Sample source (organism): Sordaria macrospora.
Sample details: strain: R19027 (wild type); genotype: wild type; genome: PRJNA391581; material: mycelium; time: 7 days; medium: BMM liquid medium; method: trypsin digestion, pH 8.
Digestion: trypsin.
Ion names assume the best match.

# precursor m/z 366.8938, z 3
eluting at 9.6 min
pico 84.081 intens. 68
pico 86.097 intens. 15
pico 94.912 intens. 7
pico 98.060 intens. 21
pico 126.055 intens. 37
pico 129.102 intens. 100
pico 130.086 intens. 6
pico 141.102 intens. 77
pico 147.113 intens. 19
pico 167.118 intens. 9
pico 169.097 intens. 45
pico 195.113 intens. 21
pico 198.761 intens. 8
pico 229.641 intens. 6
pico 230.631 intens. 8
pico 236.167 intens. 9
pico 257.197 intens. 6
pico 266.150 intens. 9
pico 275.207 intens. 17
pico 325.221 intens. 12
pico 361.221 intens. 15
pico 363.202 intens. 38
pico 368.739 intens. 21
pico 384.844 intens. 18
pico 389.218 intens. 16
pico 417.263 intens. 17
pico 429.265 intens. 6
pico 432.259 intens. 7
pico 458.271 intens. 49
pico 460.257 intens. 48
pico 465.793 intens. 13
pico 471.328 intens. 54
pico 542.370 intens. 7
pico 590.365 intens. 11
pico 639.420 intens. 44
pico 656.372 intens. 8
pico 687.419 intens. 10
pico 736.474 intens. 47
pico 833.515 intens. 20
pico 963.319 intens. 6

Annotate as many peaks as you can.
immonium K-NH3 (84.081), y1-H2O (129.102), y1-NH3 (130.086), a2 (141.102), y1 (147.113), internal PP-CO (167.118), b2 (169.097), internal PP (195.113), y4++ (236.167), y2-H2O (257.197), b3 (266.150), y2 (275.207), internal PVK (325.221), parent-NH3+++ (361.221), b4 (363.202), y7++ (368.739), internal PPPP (389.218), y8++ (417.263), a5 (432.259), b5 (460.257), y9++ (465.793), y4 (471.328), y5 (542.370), internal PPAPVK (590.365), y6 (639.420), y7 (736.474), y8 (833.515)

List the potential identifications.
APPPPPAPVKK
Conf.: 0.99

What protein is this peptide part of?
thioredoxin-dependent peroxiredoxin (SMACR_05546, A0A8S8ZXN1), residues 10 to 20.

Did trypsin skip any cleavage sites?
The chain stayed uncut after K10, which makes 1.

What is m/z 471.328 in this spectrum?
m/z 471.328 is labelled y4, which refers to the last 4 residues (PVKK), charge 1+.